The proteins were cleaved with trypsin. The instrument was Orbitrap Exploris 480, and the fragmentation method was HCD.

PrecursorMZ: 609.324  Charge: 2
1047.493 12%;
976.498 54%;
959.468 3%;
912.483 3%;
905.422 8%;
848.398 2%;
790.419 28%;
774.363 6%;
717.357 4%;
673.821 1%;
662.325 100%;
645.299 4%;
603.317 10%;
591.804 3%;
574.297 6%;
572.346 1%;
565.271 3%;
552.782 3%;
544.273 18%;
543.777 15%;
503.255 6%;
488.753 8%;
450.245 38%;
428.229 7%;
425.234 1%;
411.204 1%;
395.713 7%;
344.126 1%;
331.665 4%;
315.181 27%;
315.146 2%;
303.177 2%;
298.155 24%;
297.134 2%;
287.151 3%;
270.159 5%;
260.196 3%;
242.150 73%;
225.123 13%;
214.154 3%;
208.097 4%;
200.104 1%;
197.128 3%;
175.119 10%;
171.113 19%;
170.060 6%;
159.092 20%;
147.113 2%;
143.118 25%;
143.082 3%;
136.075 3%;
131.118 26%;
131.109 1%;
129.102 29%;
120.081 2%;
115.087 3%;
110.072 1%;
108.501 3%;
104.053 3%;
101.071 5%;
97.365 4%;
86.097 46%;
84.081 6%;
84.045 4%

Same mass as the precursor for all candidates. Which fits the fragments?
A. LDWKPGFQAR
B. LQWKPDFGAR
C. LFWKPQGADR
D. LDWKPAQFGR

Answer B: LQWKPDFGAR.

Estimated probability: 99%
Labelled peaks: {"84.05": "immonium Q-NH3", "84.08": "immonium K-NH3", "86.10": "immonium L/I", "101.07": "immonium Q", "120.08": "immonium F", "159.09": "immonium W", "175.12": "y1", "214.15": "a2", "225.12": "b2-NH3", "242.15": "b2", "287.15": "internal QW-CO", "303.18": "y3", "315.15": "internal QW", "315.18": "internal WK", "331.67": "y6²⁺", "395.71": "y7²⁺", "411.20": "b3-NH3", "428.23": "b3", "450.25": "y4", "488.75": "y8²⁺", "543.78": "y9-H2O²⁺", "544.27": "y9-NH3²⁺", "552.78": "y9²⁺", "565.27": "y5", "645.30": "y6-NH3", "662.33": "y6", "790.42": "y7", "959.47": "y8-NH3", "976.50": "y8"}
Another precursor seems to contribute: AVAAGMNPMDLK (2+), giving y1 147.11, b2 171.11, y2 260.20, y5 603.32, y6 717.36, y7 848.40, y8 905.42, y10 1047.49